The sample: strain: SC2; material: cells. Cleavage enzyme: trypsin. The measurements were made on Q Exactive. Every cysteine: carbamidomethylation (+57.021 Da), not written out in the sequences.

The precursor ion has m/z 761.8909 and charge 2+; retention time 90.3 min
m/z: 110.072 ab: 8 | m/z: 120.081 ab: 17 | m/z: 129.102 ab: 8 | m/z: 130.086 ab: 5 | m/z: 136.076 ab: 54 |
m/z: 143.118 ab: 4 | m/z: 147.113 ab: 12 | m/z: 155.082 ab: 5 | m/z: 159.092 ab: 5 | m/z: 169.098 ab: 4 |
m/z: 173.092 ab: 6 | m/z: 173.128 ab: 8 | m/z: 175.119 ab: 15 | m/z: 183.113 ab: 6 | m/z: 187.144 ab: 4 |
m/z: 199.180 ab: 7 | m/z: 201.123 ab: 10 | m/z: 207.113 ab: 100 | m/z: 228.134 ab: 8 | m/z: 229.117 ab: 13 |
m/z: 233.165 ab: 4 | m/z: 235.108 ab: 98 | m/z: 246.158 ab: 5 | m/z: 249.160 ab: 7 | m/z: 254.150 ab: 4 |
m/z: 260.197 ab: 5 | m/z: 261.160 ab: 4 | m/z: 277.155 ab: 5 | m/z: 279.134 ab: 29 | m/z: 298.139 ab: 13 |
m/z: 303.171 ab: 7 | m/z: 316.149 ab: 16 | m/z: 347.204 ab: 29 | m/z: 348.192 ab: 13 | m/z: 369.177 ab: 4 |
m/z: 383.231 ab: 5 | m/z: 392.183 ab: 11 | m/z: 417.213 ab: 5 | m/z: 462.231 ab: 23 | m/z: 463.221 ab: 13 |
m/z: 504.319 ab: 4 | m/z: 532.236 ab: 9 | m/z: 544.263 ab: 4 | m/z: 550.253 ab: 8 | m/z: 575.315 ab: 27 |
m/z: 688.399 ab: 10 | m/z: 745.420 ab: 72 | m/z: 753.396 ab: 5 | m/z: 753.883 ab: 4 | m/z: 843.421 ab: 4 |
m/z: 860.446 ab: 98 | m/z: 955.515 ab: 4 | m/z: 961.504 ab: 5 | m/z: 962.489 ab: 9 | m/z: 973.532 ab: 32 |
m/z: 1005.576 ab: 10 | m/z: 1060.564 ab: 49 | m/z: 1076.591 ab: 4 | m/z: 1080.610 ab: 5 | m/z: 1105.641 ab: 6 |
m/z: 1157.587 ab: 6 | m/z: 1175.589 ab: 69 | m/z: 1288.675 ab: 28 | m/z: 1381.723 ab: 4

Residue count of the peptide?
Length: 14 residues.

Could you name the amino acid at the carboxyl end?
Residue: arginine (R).

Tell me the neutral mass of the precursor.
(m/z − 1.00728) × 2 = 1521.767 Da.

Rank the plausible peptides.
AYLDSIDGLIDTAR
Probability correct: 0.99

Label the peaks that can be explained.
m/z 207.113: a2
m/z 235.108: b2
m/z 860.446: y8
m/z 745.420: y7
m/z 1175.589: y11
m/z 136.076: immonium Y
m/z 1060.564: y10
m/z 973.532: y9
m/z 347.204: y3
m/z 1288.675: y12
m/z 575.315: y5
m/z 462.231: y4
m/z 316.149: internal LDS
m/z 175.119: y1
m/z 229.117: internal LD
m/z 348.192: b3
m/z 463.221: b4
m/z 298.139: internal LDS-H2O
m/z 392.183: internal YLD
m/z 688.399: y6
m/z 201.123: internal SI
m/z 532.236: b5-H2O
m/z 173.128: internal SI-CO
m/z 550.253: b5
m/z 249.160: internal YL-CO
m/z 173.092: internal TA
m/z 1157.587: y11-H2O
m/z 183.113: internal SI-H2O
m/z 277.155: internal YL
m/z 246.158: y2
m/z 155.082: internal TA-H2O
m/z 955.515: y9-H2O
m/z 843.421: y8-NH3

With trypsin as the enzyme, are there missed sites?
Zero missed sites.